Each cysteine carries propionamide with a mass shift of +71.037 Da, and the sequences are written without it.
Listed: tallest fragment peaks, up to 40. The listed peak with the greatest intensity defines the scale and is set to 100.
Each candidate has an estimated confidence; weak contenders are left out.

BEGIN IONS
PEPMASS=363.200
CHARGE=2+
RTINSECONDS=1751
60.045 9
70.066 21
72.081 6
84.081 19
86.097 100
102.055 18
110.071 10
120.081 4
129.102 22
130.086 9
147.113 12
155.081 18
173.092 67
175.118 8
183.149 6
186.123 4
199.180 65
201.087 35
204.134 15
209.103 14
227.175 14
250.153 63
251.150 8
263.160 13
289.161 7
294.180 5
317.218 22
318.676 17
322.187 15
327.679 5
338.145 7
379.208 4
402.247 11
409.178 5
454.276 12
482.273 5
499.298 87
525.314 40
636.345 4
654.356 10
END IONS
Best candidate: AEALGHK
Estimated probability: 55%
Alternative assignments: none close
Measured neutral mass: 724.385 Da
Peak labels:
| m/z | ion |
|---|---|
| 86.10 | imm. L/I |
| 173.09 | a2 |
| 525.31 | y5 |
| 201.09 | b2 |
| 129.10 | y1-H2O |
| 84.08 | imm. K-NH3 |
| 102.06 | imm. E |
| 318.68 | y6-H2O 2+ |
| 263.16 | y5 2+ |
| 147.11 | y1 |
| 454.28 | y4 |
| 654.36 | y6 |
| 110.07 | imm. H |
| 130.09 | y1-NH3 |
| 327.68 | y6 2+ |
| 379.21 | internal ALGH |
| 636.35 | y6-H2O |

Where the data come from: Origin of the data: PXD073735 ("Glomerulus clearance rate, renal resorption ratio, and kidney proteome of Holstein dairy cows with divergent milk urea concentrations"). Taxonomy: Bos taurus. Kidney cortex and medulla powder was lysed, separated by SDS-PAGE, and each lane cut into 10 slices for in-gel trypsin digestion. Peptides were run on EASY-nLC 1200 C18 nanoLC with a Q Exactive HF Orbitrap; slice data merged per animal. The sample: strain: German Holstein; material: kidney cortex and medulla; medium: total mixed ration, 15% crude protein. Proteolysis was carried out with trypsin. Spectra from Q Exactive HF.